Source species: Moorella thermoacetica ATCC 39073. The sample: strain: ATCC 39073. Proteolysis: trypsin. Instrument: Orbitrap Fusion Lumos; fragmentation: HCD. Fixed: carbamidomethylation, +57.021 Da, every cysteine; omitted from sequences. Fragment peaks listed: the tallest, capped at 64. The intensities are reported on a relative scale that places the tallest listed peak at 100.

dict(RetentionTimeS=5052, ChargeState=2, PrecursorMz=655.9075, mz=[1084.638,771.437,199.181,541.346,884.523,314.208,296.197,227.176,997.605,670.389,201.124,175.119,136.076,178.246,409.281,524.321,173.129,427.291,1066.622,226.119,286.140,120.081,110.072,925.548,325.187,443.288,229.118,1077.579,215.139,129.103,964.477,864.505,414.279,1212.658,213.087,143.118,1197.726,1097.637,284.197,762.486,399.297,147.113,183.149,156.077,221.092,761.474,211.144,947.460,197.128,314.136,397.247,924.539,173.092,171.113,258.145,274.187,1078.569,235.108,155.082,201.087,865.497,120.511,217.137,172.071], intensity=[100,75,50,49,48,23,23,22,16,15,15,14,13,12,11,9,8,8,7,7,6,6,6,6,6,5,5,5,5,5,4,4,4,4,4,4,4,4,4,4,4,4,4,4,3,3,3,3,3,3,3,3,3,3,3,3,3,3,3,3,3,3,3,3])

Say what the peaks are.
143.118 -> int. GL-CO; 155.082 -> int. PG; 171.113 -> int. GL; 173.129 -> int. IS-CO; 175.119 -> y1; 197.128 -> int. LT-H2O; 199.181 -> a2; 201.124 -> int. IS; 215.139 -> int. LT; 227.176 -> b2; 274.187 -> y2; 296.197 -> b3-H2O; 314.208 -> b3; 399.297 -> a4; 409.281 -> b4-H2O; 427.291 -> b4; 524.321 -> y5-NH3; 541.346 -> y5; 670.389 -> y6; 771.437 -> y7; 884.523 -> y8; 924.539 -> b9; 997.605 -> y9; 1066.622 -> y10-H2O; 1084.638 -> y10; 1197.726 -> y11

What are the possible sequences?
IISLLTEPGLVR
Confidence: 0.99